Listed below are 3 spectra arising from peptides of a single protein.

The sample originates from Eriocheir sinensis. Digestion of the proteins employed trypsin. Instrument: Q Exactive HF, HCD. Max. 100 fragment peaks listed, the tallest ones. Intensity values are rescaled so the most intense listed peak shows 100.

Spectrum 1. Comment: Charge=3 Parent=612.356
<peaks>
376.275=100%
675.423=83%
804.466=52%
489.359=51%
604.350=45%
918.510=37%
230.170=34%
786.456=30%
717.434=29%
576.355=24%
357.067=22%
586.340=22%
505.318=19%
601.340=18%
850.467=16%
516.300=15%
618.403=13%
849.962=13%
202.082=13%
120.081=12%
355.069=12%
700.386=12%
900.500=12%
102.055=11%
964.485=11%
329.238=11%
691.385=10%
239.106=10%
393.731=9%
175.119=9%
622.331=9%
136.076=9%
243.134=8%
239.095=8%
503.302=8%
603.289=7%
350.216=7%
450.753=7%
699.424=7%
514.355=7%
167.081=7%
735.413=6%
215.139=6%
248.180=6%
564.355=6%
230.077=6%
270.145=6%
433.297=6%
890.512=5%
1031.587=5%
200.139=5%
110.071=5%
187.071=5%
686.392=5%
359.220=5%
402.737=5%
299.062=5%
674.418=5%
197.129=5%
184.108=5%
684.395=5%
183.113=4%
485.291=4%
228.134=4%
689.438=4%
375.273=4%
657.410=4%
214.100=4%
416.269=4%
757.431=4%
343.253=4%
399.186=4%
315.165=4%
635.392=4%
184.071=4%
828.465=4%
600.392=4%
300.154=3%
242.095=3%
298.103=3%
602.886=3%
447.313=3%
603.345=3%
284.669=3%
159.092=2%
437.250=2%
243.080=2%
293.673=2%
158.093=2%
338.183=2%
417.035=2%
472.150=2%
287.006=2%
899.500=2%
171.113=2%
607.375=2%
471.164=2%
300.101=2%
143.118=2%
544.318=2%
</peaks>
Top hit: [+229.1629]-VSSTLSNLEGELK[+229.1629] [almost certain]
Assigned peaks: 376.275 is y1 | 489.359 is y2 | 618.403 is y3 | 675.423 is y4 | 402.737 is y5++ | 516.300 is y7++ | 329.238 is b1 | 416.269 is b2 | 503.302 is b3 | 604.350 is b4 | 717.434 is b5 | 804.466 is b6 | 918.510 is b7 | 1031.587 is b8 | 600.392 is y3-H2O | 657.410 is y4-H2O | 393.731 is y5-H2O++ | 485.291 is b3-H2O | 586.340 is b4-H2O | 699.424 is b5-H2O | 786.456 is b6-H2O | 900.500 is b7-H2O | 576.355 is a4 | 689.438 is a5 | 890.512 is a7 | 184.071 is internal-SN-H2O | 187.071 is internal-EG | 197.129 is internal-TL-H2O | 200.139 is internal-NL-CO | 202.082 is internal-SN | 215.139 is internal-TL | 228.134 is internal-NL | 243.134 is internal-LE | 300.154 is internal-LEG | 315.165 is internal-LSN | 102.055 is Imm-E | 230.170 is cleaved tag

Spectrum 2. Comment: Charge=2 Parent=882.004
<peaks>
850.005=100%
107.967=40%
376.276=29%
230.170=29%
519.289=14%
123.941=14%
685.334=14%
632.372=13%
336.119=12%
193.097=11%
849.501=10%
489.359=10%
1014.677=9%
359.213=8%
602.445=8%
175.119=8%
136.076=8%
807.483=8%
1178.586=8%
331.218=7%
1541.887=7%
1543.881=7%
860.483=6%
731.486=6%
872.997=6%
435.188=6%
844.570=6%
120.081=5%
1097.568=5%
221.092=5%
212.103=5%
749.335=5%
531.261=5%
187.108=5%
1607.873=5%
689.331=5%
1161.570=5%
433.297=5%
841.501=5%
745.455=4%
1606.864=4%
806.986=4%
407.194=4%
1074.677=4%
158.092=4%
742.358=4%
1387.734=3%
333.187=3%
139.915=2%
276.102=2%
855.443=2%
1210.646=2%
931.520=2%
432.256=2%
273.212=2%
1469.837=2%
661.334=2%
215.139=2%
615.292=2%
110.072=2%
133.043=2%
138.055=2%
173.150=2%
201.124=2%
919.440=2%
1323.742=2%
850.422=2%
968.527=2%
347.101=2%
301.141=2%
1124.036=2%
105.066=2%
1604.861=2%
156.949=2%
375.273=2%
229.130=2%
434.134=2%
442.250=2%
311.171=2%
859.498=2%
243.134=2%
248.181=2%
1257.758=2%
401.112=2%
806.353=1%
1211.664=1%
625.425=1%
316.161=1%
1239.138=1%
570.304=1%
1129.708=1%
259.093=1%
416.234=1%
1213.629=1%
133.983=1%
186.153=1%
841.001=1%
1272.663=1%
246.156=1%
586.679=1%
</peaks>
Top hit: [+229.1629]-EM[+15.9949]QDGILELIK[+229.1629] [almost certain]
Assigned peaks: 376.276 is y1 | 489.359 is y2 | 602.445 is y3 | 731.486 is y4 | 844.570 is y5 | 1014.677 is y7 | 1129.708 is y8 | 1257.758 is y9 | 359.213 is b1 | 749.335 is b4 | 806.353 is b5 | 919.440 is b6 | 1161.570 is b8 | 1387.734 is b10 | 442.250 is b2-CH4SO | 685.334 is b4-CH4SO | 742.358 is b5-CH4SO | 855.443 is b6-CH4SO | 968.527 is b7-CH4SO | 1097.568 is b8-CH4SO | 1210.646 is b9-CH4SO | 1323.742 is b10-CH4SO | 331.218 is a1 | 850.005 is precursor-CH4SO++ | 872.997 is precursor-H2O++ | 230.170 is cleaved tag

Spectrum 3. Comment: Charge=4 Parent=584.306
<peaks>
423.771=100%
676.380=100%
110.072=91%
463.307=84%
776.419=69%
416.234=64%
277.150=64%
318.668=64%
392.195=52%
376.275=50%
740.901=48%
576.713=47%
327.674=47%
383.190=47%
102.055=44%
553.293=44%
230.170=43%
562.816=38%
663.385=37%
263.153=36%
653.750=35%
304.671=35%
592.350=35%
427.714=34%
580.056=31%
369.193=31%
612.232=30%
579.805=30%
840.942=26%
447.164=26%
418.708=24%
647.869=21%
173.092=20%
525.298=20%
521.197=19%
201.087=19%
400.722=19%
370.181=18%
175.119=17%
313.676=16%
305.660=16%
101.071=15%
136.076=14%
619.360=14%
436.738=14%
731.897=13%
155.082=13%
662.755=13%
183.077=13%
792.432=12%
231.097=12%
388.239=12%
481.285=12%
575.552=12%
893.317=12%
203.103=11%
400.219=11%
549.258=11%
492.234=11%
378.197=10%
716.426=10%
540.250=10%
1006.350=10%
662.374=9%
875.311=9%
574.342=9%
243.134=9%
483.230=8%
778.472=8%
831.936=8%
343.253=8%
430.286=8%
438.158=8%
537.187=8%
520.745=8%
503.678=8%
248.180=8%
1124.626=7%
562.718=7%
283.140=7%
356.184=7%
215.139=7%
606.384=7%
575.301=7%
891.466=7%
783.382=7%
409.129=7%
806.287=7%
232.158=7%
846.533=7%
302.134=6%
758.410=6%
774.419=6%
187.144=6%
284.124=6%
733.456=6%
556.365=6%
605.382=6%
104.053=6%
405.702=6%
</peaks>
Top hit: [+229.1629]-GEHTEAEGGIYDISNK[+229.1629]R [almost certain]
Assigned peaks: 175.119 is y1 | 733.456 is y4 | 846.533 is y5 | 423.771 is y5++ | 481.285 is y6++ | 1124.626 is y7 | 562.816 is y7++ | 619.360 is y8++ | 647.869 is y9++ | 676.380 is y10++ | 740.901 is y11++ | 776.419 is y12++ | 840.942 is y13++ | 891.466 is y14++ | 416.234 is b2 | 553.293 is b3 | 277.150 is b3++ | 327.674 is b4++ | 783.382 is b5 | 392.195 is b5++ | 427.714 is b6++ | 492.234 is b7++ | 520.745 is b8++ | 549.258 is b9++ | 716.426 is y4-NH3 | 731.897 is y11-H2O++ | 831.936 is y13-H2O++ | 318.668 is b4-H2O++ | 383.190 is b5-H2O++ | 418.708 is b6-H2O++ | 483.230 is b7-H2O++ | 540.250 is b9-H2O++ | 388.239 is a2 | 525.298 is a3 | 579.805 is precursor-H2O++++ | 580.056 is precursor-NH3++++ | 173.092 is internal-EA-CO | 183.077 is internal-EA-H2O | 201.087 is internal-EA | 203.103 is internal-TE-CO | 231.097 is internal-TE | 284.124 is internal-TEA-H2O | 302.134 is internal-TEA | 102.055 is Imm-E | 110.072 is Imm-H | 136.076 is Imm-Y | 230.170 is cleaved tag

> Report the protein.
Arginine kinase (Q9NH48).

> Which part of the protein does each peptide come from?
VSSTLSNLEGELK (152-164), GEHTEAEGGIYDISNKR (313-329), EMQDGILELIK (341-351).

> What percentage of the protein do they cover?
The sequence coverage is 41 of 357 residues, equal to 11%.